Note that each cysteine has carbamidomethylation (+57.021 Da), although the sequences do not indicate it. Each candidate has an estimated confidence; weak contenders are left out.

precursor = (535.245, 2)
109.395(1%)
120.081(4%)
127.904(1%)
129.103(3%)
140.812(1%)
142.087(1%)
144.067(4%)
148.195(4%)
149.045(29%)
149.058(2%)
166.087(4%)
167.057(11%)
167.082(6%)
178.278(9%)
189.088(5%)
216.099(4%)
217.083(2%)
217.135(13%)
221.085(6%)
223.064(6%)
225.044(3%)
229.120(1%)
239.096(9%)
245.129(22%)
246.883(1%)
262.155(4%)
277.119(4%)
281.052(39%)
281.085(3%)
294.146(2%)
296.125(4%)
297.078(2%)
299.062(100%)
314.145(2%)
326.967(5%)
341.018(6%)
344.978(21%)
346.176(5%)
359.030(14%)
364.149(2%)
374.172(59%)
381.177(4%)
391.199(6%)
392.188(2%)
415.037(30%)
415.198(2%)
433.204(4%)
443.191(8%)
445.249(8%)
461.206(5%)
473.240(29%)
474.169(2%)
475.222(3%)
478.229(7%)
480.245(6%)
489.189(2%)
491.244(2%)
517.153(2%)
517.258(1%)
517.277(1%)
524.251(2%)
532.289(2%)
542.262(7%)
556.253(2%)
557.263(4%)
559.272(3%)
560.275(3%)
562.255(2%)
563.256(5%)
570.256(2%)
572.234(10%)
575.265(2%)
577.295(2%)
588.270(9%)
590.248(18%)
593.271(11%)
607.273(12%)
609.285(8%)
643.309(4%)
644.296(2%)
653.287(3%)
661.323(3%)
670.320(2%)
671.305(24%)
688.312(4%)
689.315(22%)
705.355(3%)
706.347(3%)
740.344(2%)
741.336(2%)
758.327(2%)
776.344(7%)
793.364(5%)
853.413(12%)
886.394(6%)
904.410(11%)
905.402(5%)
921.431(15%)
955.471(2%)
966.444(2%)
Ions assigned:
120.08 imm(F)
166.09 y1
189.09 a2
217.08 b2
277.12 y2-NH3
294.15 y2
296.13 b3-H2O
346.18 internal TPF
364.15 y3-NH3
374.17 internal PFE
381.18 y3
443.19 b4-H2O
461.21 b4
473.24 internal PFEV
475.22 internal TPFE
478.23 c4
480.25 y4
560.28 internal PFEVS
562.26 a5
572.23 b5-H2O
590.25 b5
593.27 z5
607.27 c5
609.29 y5
661.32 a6
671.31 b6-H2O
689.32 b6
706.35 c6
740.34 z6
758.33 b7-H2O
776.34 b7
793.36 c7
853.41 y7
886.39 b8-H2O
904.41 b8
921.43 c8
Suggested sequence: DTPFEVSQF
ID confidence: very high, 99%
Not ruled out: none close
Molecular formula: C49H68N10O17 | Monoisotopic mass: 1068.4764 Da | Protein match: Translin-associated protein X (TSNAX, Q99598) | Neutral mass: 1068.475 Da | Stretches of unproven order: D1-T2

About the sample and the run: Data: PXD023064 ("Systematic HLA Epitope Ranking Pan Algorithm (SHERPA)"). Material from Homo sapiens was analysed. The spectra come from peptides that were not subjected to protease digestion. Instrument: Orbitrap Fusion Lumos (fragmentation by EThcD).